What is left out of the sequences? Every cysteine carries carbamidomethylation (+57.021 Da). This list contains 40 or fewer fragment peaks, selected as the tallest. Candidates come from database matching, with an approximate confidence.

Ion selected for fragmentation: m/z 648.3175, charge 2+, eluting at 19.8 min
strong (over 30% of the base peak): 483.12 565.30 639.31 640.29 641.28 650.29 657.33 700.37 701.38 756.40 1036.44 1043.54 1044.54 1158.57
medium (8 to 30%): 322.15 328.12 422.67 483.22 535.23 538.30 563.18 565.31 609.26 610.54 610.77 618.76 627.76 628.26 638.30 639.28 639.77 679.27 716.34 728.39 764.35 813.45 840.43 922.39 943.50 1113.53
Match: HDTSVVFTAYR, 0.90
Precursor error: -7.8 ppm; Matched intensity: 29%; Backbone bonds with an ion: 4 of 10; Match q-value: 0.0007; Measured neutral mass: 1294.620 Da; Stretches of unproven order: T3-V5, F7-R11
Labelled peaks: y5 at 657.33, y6 at 756.40, y9 at 1043.54, y10 at 1158.57, b6 at 639.31, y9 iso1 at 1044.54

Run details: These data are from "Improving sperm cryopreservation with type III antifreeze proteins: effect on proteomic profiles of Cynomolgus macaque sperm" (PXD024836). Sample conditions: organism: Macaca fascicularis; material: sperm. Protein digestion was performed with trypsin. Instrument of acquisition: timsTOF Pro.